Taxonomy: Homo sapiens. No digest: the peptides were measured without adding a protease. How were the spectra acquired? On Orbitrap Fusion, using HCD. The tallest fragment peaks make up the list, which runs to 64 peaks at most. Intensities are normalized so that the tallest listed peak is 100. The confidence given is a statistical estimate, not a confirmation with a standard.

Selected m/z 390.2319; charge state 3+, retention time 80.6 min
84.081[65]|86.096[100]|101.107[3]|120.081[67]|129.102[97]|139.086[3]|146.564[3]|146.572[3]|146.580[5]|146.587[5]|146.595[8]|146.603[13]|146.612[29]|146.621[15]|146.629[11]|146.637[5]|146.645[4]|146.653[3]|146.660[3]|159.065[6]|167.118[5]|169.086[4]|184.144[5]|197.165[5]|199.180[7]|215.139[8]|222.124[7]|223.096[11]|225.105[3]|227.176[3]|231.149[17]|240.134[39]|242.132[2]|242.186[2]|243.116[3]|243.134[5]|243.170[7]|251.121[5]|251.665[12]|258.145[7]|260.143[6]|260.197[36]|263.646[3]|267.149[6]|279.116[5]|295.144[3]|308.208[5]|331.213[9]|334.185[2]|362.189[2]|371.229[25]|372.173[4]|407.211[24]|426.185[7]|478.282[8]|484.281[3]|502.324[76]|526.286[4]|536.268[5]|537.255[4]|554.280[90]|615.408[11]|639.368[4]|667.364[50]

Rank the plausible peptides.
KMFFLIEKI (0.99)

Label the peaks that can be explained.
Imm-K-NH3 at 84.081, Imm-L/I at 86.096, a(1)+ at 101.107, Imm-F at 120.081, internal-LI-CO at 199.180, internal-IE-CO at 215.139, internal-LI at 227.176, internal-EK-H2O at 240.134, b(2)-H2O+ at 242.132, y(2)-H2O+ at 242.186, b(2)-NH3+ at 243.116, internal-IE at 243.134, y(2)-NH3+ at 243.170, internal-MF-CO at 251.121, y(4)++ at 251.665, internal-EK at 258.145, b(2)+ at 260.143, y(2)+ at 260.197, internal-FF-CO at 267.149, internal-MF at 279.116, internal-FF at 295.144, y(5)++ at 308.208, b(5)++ at 334.185, y(3)-H2O+ at 371.229, b(3)+ at 407.211, internal-MFF at 426.185, y(4)+ at 502.324, a(4)+ at 526.286, b(4)-H2O+ at 536.268, b(4)-NH3+ at 537.255, b(4)+ at 554.280, y(5)+ at 615.408, a(5)+ at 639.368, b(5)+ at 667.364

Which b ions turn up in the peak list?
b2, b3, b4 and b5.

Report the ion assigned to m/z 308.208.
m/z 308.208 is due to y(5)++, that is, the last 5 residues (LIEKI), charge 2+.

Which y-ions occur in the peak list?
y2, y4 and y5.